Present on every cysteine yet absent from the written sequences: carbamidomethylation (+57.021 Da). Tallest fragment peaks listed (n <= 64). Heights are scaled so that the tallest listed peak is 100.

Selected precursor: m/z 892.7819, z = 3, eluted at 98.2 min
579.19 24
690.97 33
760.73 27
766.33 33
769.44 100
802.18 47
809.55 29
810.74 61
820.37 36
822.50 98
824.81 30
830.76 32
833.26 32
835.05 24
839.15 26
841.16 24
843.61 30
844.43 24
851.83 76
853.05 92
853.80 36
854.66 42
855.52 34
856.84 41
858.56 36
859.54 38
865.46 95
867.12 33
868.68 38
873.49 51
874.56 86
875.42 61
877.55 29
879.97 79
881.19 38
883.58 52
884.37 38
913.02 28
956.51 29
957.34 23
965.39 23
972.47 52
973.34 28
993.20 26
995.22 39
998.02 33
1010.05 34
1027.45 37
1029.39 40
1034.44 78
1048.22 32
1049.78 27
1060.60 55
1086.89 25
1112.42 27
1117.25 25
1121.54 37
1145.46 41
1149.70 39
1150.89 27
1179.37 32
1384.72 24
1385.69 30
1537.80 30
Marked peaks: y5 = 579.19, y7 = 820.37, y9 = 1048.22, y10 = 1145.46, y13²⁺ = 760.73, y14²⁺ = 824.81, y15²⁺ = 853.05, b7 = 802.18, b8 = 873.49, b9 = 972.47, b10 = 1029.39, b13 = 1384.72, b14²⁺ = 766.33, b18²⁺ = 993.20, b19²⁺ = 1049.78, b21²⁺ = 1121.54, b21-H2O²⁺ = 1112.42, b9+i = 973.34
Suggested sequence: DMAELELAVGQNLFPVEQLGSPYR (0.90)
Monoisotopic mass: 2675.3265 Da
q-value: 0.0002
Precursor neutral mass: 2675.324 Da

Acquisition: Digested with trypsin. Fragmentation = CID. Fragment tolerance: 0.5 m/z.